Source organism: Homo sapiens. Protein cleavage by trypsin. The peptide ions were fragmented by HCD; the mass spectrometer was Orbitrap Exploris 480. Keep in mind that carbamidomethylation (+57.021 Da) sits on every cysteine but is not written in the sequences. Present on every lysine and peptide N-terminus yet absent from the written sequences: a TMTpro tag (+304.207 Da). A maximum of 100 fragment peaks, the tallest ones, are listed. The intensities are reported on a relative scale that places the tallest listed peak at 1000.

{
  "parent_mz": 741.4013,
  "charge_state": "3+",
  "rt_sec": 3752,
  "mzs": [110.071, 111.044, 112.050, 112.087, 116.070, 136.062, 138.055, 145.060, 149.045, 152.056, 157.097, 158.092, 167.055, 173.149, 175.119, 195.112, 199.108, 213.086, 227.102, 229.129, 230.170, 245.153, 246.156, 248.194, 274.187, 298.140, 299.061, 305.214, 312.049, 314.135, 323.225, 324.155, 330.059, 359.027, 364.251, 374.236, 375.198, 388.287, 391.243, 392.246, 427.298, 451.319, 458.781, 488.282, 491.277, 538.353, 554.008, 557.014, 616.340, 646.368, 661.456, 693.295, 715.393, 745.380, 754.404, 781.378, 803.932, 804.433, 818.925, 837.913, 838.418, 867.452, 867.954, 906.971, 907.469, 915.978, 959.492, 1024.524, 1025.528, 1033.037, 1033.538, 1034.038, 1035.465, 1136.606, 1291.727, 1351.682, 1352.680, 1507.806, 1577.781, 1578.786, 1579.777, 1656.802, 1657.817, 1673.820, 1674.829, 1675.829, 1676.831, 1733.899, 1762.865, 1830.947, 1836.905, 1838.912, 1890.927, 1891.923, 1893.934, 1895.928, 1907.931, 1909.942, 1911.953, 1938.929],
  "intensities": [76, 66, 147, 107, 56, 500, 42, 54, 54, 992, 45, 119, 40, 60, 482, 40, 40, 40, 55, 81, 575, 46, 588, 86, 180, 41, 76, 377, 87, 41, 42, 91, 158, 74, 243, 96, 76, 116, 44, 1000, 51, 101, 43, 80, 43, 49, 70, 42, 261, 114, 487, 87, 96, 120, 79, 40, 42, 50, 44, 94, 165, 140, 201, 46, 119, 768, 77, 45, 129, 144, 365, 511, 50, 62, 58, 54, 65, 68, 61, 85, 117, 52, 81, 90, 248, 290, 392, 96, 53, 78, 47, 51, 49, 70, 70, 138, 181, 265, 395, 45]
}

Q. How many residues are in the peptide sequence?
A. Length: 14 residues.

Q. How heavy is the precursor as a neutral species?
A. A neutral mass of 2221.182 Da follows from (m/z − 1.00728) × 3.

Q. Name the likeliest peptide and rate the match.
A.
  SPPESENKEQLEAR [very high]

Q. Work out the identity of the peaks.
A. 175.119 [y1], 246.156 [y2], 375.198 [y3], 488.282 [y4], 616.340 [y5], 745.380 [y6], 1291.727 [y8], 646.368 [y8²⁺], 1507.806 [y10], 754.404 [y10²⁺], 818.925 [y11²⁺], 1733.899 [y12], 867.452 [y12²⁺], 1830.947 [y13], 915.978 [y13²⁺], 392.246 [b1], 715.393 [b4], 803.932 [b9²⁺], 867.954 [b10²⁺], 158.092 [y1-NH3], 229.129 [y2-NH3], 906.971 [y13-H2O²⁺], 907.469 [y13-NH3²⁺], 364.251 [a1], 314.135 [int PES], 324.155 [int PPE], 112.087 [imm. R-NH3], 305.214 [tag ion], 804.433 [b9²⁺ iso1]

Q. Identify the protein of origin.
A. Squalene monooxygenase (SQLE, Q14534), residues 83 to 96.

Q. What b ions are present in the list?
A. b1, b4, b9 and b10.

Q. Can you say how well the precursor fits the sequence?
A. Using the theoretical m/z of 741.4018, one obtains an error of -0.7 ppm.

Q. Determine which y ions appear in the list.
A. y1, y2, y3, y4, y5, y6, y8, y10, y11, y12 and y13.